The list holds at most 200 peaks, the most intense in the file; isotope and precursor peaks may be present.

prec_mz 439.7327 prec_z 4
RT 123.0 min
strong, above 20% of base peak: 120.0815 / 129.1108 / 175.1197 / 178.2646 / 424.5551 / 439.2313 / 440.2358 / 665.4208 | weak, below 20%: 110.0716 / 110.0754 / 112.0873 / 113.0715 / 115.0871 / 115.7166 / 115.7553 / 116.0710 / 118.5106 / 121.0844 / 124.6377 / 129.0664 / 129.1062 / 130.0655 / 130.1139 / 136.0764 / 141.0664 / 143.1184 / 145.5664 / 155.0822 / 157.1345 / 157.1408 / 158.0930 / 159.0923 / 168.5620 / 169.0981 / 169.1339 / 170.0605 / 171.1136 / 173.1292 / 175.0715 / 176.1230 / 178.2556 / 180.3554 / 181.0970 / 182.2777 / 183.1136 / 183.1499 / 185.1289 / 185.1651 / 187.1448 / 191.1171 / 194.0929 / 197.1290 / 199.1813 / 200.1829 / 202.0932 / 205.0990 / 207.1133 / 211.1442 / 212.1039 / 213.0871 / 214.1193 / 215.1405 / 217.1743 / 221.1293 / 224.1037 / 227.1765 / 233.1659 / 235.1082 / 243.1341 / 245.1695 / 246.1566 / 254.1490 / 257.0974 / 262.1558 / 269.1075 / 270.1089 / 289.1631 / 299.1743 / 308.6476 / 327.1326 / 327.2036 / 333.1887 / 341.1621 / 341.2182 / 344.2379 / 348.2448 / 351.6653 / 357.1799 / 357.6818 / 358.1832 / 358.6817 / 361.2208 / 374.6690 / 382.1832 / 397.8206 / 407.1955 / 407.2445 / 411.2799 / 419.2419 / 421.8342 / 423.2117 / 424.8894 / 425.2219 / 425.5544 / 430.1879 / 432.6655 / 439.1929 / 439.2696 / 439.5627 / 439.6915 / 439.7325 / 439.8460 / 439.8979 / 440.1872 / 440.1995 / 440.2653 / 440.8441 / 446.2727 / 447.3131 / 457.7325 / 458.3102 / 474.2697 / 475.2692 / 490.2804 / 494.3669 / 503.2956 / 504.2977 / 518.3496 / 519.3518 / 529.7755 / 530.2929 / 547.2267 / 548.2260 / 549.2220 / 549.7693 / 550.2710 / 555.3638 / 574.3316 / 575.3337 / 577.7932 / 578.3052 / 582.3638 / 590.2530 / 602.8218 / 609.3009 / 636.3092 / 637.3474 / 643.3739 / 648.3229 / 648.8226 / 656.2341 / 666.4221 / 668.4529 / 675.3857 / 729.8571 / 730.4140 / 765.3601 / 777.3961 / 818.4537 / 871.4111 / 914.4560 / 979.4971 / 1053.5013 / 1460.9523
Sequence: LLAYLMHHMGEVVSR, probability 99%
Mods: none | Formula: C78H126N22O20S2 | Theoretical neutral mass: 1754.8960 Da | Cleavages seen: 8 of 14 | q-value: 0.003 | Protein match: Two-component response regulator protein (feuP, Q2KAP5) | Residues: 157-171 | Measured neutral mass: 1754.902 Da | Stretches of unproven order: L5-H7, M9-V12
Marked peaks: 110.0716 [immonium H], 112.0873 [immonium R-NH3], 136.0764 [immonium Y], 158.0930 [y(1)-NH3], 175.1197 [y(1)], 176.1230 [y(1) M+1], 199.1813 [a(2)], 200.1829 [a(2) M+1], 227.1765 [b(2)], 262.1558 [y(2)], 361.2208 [y(3)], 439.7325 [precursor^4], 457.7325 [y(8)^2], 648.3229 [y(11)^2], 648.8226 [y(11)^2 M+1], 729.8571 [y(12)^2], 777.3961 [y(7)], 914.4560 [y(8)]

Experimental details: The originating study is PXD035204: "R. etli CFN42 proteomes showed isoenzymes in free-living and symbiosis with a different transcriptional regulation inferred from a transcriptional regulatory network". The sample is from Rhizobium etli CFN 42. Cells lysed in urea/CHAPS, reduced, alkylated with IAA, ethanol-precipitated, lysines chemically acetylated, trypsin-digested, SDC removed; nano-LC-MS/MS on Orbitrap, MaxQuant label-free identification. Recorded for this sample: strain: CFN42; material: bacteroids from root nodules; setting: symbiosis with Phaseolus vulgaris; time: 18 days post-inoculation. Enzymatic digestion was performed using trypsin. The instrument was LTQ, and the fragmentation method was HCD.